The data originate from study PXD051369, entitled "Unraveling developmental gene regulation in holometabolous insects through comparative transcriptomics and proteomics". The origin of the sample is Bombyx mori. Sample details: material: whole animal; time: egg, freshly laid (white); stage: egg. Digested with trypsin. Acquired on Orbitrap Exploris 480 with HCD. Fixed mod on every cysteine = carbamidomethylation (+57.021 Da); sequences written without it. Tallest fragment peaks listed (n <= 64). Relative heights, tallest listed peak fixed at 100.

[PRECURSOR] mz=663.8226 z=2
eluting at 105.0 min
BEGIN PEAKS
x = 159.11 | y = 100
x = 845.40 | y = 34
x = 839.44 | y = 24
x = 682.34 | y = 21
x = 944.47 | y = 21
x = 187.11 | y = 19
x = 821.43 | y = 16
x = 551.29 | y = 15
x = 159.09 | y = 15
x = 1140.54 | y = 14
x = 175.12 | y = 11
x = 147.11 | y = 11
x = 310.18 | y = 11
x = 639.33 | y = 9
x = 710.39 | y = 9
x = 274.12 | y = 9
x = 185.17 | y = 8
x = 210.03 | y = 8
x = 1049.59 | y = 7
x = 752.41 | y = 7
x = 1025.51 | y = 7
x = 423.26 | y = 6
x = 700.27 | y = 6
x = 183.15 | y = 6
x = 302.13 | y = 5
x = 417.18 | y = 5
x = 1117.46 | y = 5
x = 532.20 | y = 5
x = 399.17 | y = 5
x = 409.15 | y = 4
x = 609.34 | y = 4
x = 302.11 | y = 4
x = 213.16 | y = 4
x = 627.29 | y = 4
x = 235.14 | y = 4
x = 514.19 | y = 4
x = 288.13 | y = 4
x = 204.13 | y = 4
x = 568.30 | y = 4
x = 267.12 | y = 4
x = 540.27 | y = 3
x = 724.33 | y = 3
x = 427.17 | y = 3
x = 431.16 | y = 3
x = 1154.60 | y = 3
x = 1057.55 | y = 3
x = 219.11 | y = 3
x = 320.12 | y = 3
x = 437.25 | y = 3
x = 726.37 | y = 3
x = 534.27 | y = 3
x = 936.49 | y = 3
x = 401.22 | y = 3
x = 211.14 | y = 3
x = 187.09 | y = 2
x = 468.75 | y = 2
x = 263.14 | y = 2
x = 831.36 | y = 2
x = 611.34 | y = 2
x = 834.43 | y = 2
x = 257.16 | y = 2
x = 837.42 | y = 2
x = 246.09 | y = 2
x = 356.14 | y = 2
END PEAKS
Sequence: SVDWETWLYK
Confidence: 99%
Mods: none | Elemental formula: C64H87N13O18 | Theoretical neutral mass: 1325.6292 Da | Mass error: +1.1 ppm | Intensity explained: 49% | Bonds covered: 8 of 9 | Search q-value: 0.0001 | Organism: Bombyx mori | Order not shown by the fragments: S1-V2
What each peak is: a2 (159.11); y6 (839.44); b2 (187.11); W immonium (159.09); y8 (1140.54); y1 (147.11); y2 (310.18); y5 (710.39); int. DW-CO (274.12); y7 (1025.51); y3 (423.26); b3 (302.13); int. WET (417.18); int. DWET (532.20); int. WET-H2O (399.17); y4 (609.34); int. DW (302.11); int. TW (288.13); int. DWE (431.16)